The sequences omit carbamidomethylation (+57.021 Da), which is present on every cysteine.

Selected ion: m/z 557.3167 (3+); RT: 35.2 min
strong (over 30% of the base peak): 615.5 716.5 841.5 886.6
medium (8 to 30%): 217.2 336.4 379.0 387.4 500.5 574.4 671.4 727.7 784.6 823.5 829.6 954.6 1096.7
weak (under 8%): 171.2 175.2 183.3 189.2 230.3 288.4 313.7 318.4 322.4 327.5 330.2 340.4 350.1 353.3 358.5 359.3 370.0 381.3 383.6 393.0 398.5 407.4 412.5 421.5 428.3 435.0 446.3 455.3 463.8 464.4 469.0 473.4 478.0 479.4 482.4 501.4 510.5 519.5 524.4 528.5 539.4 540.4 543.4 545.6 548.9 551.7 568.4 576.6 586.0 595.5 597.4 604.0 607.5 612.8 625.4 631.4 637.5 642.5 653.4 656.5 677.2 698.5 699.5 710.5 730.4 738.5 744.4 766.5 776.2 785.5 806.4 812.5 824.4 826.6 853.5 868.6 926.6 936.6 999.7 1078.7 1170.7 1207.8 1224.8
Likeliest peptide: TDTKQPLGITDLVLR
P(correct): 0.90
Molecular formula: C73H128N20O24
Theoretical neutral mass: 1668.9410 Da
Precursor mass error: -7.6 ppm
Bond coverage: 13 of 14
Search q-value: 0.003
Peptide ends: one end was not made by the enzyme
Annotation: 175.2 (y1), 288.4 (y2), 387.4 (y3), 500.5 (y4), 615.5 (y5), 716.5 (y6), 829.6 (y7), 886.6 (y8), 999.7 (y9), 1096.7 (y10), 548.9 (y10²⁺), 1224.8 (y11), 677.2 (y12²⁺), 727.7 (y13²⁺), 217.2 (b2), 446.3 (b4), 574.4 (b5), 671.4 (b6), 336.4 (b6²⁺), 784.6 (b7), 841.5 (b8), 421.5 (b8²⁺), 954.6 (b9), 478.0 (b9²⁺), 528.5 (b10²⁺), 1170.7 (b11), 586.0 (b11²⁺), 642.5 (b12²⁺), 597.4 (y5-H2O), 698.5 (y6-H2O), 428.3 (b4-H2O), 766.5 (b7-H2O), 823.5 (b8-H2O), 936.6 (b9-H2O), 189.2 (a2), 501.4 (y4 13C), 699.5 (y6-H2O 13C), 785.5 (b7 13C), 824.4 (b8-H2O 13C)

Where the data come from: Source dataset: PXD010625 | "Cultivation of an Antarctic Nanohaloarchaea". The enzyme used for digestion was trypsin. Measured on Orbitrap Fusion Lumos. Fragment m/z values are accurate only to about 0.5.